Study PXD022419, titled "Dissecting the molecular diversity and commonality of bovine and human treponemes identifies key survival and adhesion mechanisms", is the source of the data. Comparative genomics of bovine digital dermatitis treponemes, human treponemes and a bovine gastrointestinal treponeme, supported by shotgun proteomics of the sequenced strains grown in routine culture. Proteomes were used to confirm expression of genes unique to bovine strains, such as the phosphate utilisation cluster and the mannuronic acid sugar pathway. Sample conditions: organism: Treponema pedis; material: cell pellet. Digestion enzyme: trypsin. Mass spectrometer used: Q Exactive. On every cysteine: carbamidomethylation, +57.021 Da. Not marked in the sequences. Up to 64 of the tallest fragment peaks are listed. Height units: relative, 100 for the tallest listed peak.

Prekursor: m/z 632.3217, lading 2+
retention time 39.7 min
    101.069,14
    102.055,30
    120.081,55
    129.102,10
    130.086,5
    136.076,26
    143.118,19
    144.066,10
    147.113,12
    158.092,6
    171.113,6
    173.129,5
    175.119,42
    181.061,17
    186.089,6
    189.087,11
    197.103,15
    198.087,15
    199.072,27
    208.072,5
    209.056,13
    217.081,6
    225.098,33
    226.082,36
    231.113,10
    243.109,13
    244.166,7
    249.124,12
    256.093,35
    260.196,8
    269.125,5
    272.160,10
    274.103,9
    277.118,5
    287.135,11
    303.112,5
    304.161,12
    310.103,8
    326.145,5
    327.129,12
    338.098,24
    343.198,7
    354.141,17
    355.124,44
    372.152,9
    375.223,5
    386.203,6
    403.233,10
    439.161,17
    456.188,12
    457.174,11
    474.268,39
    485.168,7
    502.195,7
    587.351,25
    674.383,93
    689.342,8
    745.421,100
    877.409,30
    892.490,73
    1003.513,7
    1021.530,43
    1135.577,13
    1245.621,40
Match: QNEFASIAVER
Conf.: near certain, 99%
Formula: C54H86N16O19; Matched intensity: 64%; Cleavages seen: 10 of 10; Protein match: Sodium:alanine symporter family protein (agcS, S5ZYR9); Protein positions: 340-350; Observed mass: 1262.629 Da; Order not fixed by the main ion series: none
Explained peaks:
| m/z | ion |
|---|---|
| 745.421 | y7 |
| 674.383 | y6 |
| 892.490 | y8 |
| 120.081 | Imm-F |
| 355.124 | b3-NH3 |
| 1021.530 | y9 |
| 175.119 | y1 |
| 474.268 | y4 |
| 226.082 | b2-NH3 |
| 225.098 | b2-H2O |
| 102.055 | Imm-E |
| 587.351 | y5 |
| 143.118 | internal-AV-CO |
| 354.141 | b3-H2O |
| 101.069 | a1 |
| 243.109 | b2 |
| 1135.577 | y10 |
| 249.124 | internal-EF-CO |
| 304.161 | y2 |
| 287.135 | y2-NH3 |
| 403.233 | y3 |
| 272.160 | internal-ASI |
| 372.152 | b3 |
| 1003.513 | y9-H2O |
| 502.195 | b4-NH3 |
| 343.198 | internal-ASIA |
| 158.092 | y1-NH3 |
| 171.113 | internal-AV |
| 386.203 | y3-NH3 |
| 277.118 | internal-EF |